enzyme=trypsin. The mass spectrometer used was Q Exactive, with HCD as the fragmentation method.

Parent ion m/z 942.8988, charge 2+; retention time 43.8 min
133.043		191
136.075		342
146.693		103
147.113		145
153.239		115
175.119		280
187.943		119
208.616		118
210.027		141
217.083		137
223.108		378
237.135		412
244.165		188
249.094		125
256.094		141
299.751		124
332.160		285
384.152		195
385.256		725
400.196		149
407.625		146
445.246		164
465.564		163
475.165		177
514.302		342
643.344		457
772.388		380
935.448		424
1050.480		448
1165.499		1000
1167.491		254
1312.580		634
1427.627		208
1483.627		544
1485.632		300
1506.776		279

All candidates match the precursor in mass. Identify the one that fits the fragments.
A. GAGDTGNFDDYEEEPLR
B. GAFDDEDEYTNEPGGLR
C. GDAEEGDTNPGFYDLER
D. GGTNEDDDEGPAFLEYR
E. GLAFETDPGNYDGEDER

A: GAGDTGNFDDYEEEPLR. Match counts for b and y ions: 10 for A, 1 for B, 1 for C, 1 for D and 2 for E.

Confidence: very strong
Assignments: 136.08 = imm Y, 175.12 = y1, 217.08 = DT internal, 384.15 = b5-H2O, 385.26 = y3, 514.30 = y4, 643.34 = y5, 772.39 = y6, 935.45 = y7, 1050.48 = y8, 1165.50 = y9, 1312.58 = y10, 1483.63 = y12